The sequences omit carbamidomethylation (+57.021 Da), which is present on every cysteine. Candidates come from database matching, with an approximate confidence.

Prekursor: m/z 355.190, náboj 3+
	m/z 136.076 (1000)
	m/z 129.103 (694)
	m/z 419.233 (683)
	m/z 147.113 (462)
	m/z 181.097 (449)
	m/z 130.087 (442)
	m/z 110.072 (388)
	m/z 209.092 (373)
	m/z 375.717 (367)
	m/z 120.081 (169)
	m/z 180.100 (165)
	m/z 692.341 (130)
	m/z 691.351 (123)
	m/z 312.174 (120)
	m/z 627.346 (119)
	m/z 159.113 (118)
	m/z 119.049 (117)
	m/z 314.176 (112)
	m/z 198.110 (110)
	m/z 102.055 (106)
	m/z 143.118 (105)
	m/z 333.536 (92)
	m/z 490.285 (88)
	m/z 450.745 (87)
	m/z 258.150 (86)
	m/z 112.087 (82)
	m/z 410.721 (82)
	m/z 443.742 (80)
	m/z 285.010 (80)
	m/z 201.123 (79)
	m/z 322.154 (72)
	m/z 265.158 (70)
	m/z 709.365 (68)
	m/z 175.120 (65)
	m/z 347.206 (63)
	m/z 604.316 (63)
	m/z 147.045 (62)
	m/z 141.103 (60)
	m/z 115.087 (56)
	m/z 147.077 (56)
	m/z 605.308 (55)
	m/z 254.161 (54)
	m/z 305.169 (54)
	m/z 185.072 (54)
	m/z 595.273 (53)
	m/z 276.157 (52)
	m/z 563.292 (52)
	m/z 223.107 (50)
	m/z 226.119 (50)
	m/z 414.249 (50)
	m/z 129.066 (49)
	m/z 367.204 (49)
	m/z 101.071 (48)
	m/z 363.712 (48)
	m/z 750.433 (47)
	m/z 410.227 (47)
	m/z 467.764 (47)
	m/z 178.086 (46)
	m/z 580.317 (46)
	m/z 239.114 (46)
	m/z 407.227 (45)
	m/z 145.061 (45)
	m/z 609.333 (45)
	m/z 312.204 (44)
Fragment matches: 147.113 is y1, 580.317 is y4, 347.206 is y5++, 750.433 is y6, 375.717 is y6++, 419.233 is y7++, 467.764 is y8++, 312.174 is y8+++, 129.103 is y1-H2O, 130.087 is y1-NH3, 563.292 is y4-NH3, 367.204 is y6-NH3++, 410.227 is y7-H2O++, 410.721 is y7-NH3++, 209.092 is b2-H2O, 102.055 is a1, 145.061 is int. SG, 414.249 is int. SGLR, 112.087 is imm(R-NH3), 136.076 is imm(Y)
Top hit: EPSGLRYNK
Confidence in the match: very high, 99%
Other possibilities: nothing close
Elemental formula: C46H74N14O15 | Explained intensity: 54% | Protein: Glutaminase liver isoform, mitochondrial (GLS2, Q9UI32) | Residues: 245-253 | Species: Homo sapiens

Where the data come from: Taxonomy: Homo sapiens. Experimental condition: method: Q Exactive, LC-MS/MS. Digestion protease: trypsin. Fragmentation was carried out by HCD.